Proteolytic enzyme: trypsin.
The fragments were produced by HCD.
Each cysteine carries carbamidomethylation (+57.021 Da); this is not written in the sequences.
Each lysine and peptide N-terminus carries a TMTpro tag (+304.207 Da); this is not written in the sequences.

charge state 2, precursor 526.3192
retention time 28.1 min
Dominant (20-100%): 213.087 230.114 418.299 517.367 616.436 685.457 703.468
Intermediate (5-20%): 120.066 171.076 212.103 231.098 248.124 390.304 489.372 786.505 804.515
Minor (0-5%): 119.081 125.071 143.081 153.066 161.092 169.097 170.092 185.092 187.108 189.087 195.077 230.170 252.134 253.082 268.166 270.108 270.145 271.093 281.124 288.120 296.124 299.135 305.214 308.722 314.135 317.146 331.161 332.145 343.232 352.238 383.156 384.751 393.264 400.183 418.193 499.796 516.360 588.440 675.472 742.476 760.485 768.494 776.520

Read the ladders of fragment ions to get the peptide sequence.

In neutral form, the 2+ precursor at m/z 526.3192 has a mass of 1050.624 Da.

The b series goes from the N-terminus, and its starting value is a proton (1.007):
b1 418.299: +417.292 = L/I with the terminal +304.21
b2 517.367: +99.068 = V
b3 616.436: +99.069 = V
b4 703.468: +87.032 = S
b5 804.515: +101.047 = T
Gap between the last b ion and the whole peptide (MH+, less water): 229.11 = a mass that would fit Q + T

Result: LVVST{229.11}, incomplete where a mass is shown. Any L could be I.

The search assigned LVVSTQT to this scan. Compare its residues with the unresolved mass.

QT weighs 229.106, for the gap of 229.11.
Calculated mass 1050.625 Da; observed 1050.624 Da.

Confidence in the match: very high, 99%
Annotation:
  120.066 y1
  161.092 ST-CO internal
  169.097 VS-H2O internal
  171.076 ST-H2O internal
  187.108 VS internal
  189.087 ST internal
  230.114 y2-H2O
  231.098 y2-NH3
  248.124 y2
  299.135 STQ-H2O internal
  305.214 tag ion
  317.146 STQ internal
  331.161 y3-H2O
  332.145 y3-NH3
  390.304 a1
  418.193 y4-H2O
  418.299 b1
  489.372 a2
  517.367 b2
  588.440 a3
  616.436 b3
  675.472 a4
  685.457 b4-H2O
  703.468 b4
  776.520 a5
  786.505 b5-H2O
  804.515 b5